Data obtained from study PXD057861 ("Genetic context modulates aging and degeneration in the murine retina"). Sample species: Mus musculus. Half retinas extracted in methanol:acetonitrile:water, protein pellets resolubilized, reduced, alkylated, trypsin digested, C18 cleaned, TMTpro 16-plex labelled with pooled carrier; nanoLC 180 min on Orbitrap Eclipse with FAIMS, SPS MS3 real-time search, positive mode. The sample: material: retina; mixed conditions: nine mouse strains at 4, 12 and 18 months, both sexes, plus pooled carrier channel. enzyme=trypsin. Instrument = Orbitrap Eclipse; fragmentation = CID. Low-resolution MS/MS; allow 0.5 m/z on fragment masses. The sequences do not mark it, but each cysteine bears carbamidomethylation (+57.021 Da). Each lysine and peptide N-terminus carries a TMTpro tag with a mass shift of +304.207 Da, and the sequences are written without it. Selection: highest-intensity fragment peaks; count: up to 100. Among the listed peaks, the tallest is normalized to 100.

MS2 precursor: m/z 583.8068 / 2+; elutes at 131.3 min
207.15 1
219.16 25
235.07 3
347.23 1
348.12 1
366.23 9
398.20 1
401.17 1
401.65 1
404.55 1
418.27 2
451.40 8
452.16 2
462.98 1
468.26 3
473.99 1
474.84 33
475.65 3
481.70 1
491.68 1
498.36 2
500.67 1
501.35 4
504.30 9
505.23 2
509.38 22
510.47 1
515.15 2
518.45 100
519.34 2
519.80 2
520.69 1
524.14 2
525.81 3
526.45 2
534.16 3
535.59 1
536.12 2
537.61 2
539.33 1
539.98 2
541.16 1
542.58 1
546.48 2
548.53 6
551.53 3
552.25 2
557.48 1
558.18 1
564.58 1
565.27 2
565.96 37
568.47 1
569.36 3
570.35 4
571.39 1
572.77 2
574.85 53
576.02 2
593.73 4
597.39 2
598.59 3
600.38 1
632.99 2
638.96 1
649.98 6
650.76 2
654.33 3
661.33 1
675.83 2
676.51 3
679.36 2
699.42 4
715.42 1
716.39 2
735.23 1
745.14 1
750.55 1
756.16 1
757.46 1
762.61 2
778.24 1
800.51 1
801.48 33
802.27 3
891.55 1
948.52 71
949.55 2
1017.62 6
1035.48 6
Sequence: YEGFFSL
Match probability: 0.99
Precursor error: +0.9 ppm | Backbone bonds with an ion: 6 of 6 | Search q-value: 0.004 | From protein: Mitochondrial 2-oxoglutarate/malate carrier protein (Slc25a11, Q9CR62) | Organism: Mus musculus | Order not fixed by the main ion series: none
Fragment matches: 948.52 (b_5); 574.85 (parent-18^2); 801.48 (b_4); 219.16 (y_2); 366.23 (y_3); 1035.48 (b_6); 1017.62 (b_6-18); 699.42 (y_6); 570.35 (y_5); 468.26 (b_1); 654.33 (b_3); 569.36 (a_2); 949.55 (b_5 iso1); 571.39 (y_5 iso1)